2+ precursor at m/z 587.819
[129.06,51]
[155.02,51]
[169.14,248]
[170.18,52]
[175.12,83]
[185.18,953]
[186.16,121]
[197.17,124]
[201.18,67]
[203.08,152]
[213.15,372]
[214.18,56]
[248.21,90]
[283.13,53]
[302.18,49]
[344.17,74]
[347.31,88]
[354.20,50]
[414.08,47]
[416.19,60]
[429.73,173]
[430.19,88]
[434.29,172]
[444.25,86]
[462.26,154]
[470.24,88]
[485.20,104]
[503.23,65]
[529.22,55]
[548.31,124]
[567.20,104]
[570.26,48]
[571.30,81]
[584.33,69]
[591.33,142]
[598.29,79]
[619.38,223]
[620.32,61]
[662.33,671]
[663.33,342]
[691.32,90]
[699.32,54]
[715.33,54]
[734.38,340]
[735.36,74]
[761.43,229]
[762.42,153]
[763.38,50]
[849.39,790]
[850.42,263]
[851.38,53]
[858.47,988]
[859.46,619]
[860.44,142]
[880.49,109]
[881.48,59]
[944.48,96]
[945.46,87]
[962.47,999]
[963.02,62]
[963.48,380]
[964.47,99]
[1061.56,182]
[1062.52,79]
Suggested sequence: IVIDDANSVTK 0.99
Modifications: none
Calculated monoisotopic mass: 1173.6241 Da
Matched intensity: 42%
Cleavages seen: 9 of 10
Protein's organism: Trichodesmium erythraeum
Neutral mass: 1173.623 Da
Marked peaks:
y2+	248.21
y3+	347.31
y4+	434.29
y5+	548.31
y6+	619.38
y7+	734.38
y8+	849.39
y9+	962.47
y10+	1061.56
b2+	213.15
y1-H2O+	129.06
y9-H2O+	944.48
a2+	185.18
y6+ M+1	620.32
y7+ M+1	735.36
y8+ M+1	850.42
y10+ M+1	1062.52

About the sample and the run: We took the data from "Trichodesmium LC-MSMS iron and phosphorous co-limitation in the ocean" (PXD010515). Taxon: Trichodesmium erythraeum IMS101. Experimental condition: strain: IMS101. Digestion of the proteins employed trypsin. Spectrometer: Orbitrap Fusion. Low-resolution MS/MS; allow 0.5 m/z on fragment masses.